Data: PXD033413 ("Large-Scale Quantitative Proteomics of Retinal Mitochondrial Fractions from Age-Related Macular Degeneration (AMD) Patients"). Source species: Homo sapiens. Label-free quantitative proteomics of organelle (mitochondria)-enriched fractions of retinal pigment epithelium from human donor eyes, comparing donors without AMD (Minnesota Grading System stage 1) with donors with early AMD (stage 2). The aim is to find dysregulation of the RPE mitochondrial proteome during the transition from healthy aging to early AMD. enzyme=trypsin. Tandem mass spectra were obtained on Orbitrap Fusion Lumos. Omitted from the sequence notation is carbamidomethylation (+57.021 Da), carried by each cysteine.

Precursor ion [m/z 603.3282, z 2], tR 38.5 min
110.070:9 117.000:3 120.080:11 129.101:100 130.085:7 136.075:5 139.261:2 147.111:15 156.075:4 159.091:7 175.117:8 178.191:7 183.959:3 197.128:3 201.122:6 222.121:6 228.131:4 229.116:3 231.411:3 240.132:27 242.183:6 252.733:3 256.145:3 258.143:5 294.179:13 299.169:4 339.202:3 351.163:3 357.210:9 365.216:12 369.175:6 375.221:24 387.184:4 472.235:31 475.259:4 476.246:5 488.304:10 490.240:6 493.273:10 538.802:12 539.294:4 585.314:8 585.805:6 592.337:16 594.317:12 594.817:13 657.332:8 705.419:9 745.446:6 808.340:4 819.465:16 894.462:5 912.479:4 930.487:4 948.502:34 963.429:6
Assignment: EKENLVQAFK, probability 0.99
Elemental formula: C54H88N14O17
Monoisotopic mass: 1204.6452 Da
Intensity explained: 63%
Bond coverage: 9 of 9
Peak annotations: y1 at 147.111; y2 at 294.179; y3 at 365.216; y4 at 493.273; y5 at 592.337; y6 at 705.419; y7 at 819.465; y8 at 948.502; y9(2+) at 538.802; b2 at 258.143; b3 at 387.184; b8 at 912.479; y1-H2O at 129.101; y1-NH3 at 130.085; y4-H2O at 475.259; y4-NH3 at 476.246; y8-H2O at 930.487; b2-H2O at 240.132; b3-H2O at 369.175; b8-H2O at 894.462; parent-H2O(2+) at 594.317; parent-NH3(2+) at 594.817; internal-NL at 228.131; internal-VQA at 299.169; imm. F at 120.080